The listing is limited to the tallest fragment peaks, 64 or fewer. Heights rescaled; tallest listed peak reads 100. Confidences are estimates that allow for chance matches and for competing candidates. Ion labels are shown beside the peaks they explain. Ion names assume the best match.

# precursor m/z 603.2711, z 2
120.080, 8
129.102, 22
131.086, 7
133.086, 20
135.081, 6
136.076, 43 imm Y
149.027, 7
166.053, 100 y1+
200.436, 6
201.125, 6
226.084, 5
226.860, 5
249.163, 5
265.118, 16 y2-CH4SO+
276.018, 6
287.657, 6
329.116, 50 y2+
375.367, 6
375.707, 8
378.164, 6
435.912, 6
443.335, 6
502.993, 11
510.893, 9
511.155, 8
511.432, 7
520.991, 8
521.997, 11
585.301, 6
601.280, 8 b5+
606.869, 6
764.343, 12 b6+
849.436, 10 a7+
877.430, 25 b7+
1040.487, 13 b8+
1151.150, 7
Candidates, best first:
  KLDEDYLYM[Oxidation] | 0.99
Modified residues: oxidation on M9; Precursor mass error: -3.8 ppm; Matched intensity: 57%; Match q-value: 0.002; From protein: Ryanodine receptor 1 (RYR1, P21817); Location: 3715-3723; Protein's organism: Homo sapiens; Order not fixed by the main ion series: K1-D5

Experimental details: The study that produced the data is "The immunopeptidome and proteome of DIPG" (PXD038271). Sample from Homo sapiens. Sample details: strain: SU-DIPG27; material: cultured cells; health: diffuse intrinsic pontine glioma; medium: tumor stem medium; extract: HLA-A2 peptide pull-down (BB7.2); method: Q Exactive Plus, nanoLC-MS/MS DDA. Sample preparation did not include digestion with a protease. MS/MS fragmentation: HCD.